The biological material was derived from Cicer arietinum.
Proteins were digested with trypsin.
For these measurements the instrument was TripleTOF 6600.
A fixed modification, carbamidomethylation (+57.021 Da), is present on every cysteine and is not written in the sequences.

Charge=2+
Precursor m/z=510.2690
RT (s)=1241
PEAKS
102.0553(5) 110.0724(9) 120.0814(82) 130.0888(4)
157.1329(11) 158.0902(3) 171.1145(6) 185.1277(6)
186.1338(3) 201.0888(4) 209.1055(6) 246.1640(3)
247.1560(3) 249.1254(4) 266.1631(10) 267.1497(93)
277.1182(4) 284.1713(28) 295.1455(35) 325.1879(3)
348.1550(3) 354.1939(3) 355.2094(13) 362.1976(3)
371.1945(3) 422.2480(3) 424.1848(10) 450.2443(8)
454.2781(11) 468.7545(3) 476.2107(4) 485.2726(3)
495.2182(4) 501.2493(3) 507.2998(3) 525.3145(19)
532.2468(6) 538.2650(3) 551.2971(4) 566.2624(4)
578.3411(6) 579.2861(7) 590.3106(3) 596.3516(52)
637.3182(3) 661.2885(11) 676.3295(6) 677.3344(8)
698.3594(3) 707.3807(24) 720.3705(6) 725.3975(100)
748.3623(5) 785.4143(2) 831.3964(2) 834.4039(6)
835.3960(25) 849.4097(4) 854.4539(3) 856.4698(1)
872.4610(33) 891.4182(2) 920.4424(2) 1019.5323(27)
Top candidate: FFEAAVAHK
Reliability: 99%
Modified residues: none | Chemical formula: C49H70N12O12 | Theoretical neutral mass: 1018.5236 Da | Error: -0.2 ppm | Share of listed intensity explained: 78% | Backbone bonds with an ion: 7 of 8 | Protein match: Xylose isomerase (LOC101511586, A0A1S2YP92) | Location: 255-263 | Neutral mass: 1018.523 Da | Residues the ladder does not order: H8-K9
Marked peaks:
102.0553 imm(E)
110.0724 imm(H)
120.0814 imm(F)
130.0888 y(1)-NH3
171.1145 AV internal
201.0888 EA internal
209.1055 AH internal
249.1254 FE-CO internal
266.1631 y(2)-H2O
267.1497 a(2)
277.1182 FE internal
284.1713 y(2)
295.1455 b(2)
348.1550 FEA internal
354.1939 y(7)-H2O^2+
355.2094 y(3)
371.1945 EAAV internal
424.1848 b(3)
454.2781 y(4)
495.2182 b(4)
525.3145 y(5)
538.2650 a(5)
566.2624 b(5)
596.3516 y(6)
707.3807 y(7)-H2O
725.3975 y(7)
854.4539 y(8)-H2O
872.4610 y(8)
1019.5323 p